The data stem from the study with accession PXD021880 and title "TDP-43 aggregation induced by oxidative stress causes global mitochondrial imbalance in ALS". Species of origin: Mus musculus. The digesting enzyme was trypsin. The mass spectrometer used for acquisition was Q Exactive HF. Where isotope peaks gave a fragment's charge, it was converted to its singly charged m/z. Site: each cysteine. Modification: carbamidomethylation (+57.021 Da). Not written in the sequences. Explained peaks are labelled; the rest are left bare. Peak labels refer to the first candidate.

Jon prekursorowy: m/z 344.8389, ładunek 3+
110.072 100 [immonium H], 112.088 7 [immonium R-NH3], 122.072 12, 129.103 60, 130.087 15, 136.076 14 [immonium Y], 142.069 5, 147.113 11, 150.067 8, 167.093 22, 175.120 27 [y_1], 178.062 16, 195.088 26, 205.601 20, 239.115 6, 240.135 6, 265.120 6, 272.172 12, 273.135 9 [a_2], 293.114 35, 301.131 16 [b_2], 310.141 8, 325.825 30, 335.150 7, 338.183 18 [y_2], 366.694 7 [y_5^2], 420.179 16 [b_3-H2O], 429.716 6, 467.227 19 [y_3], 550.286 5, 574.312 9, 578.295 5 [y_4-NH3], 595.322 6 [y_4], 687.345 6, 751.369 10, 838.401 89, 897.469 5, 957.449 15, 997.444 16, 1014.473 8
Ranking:
* HYHKEYR [99%]
Elemental formula: C47H65N15O12
Precursor mass error: +1.1 ppm
Explained intensity: 34%
Order not fixed by the main ion series: H1-Y2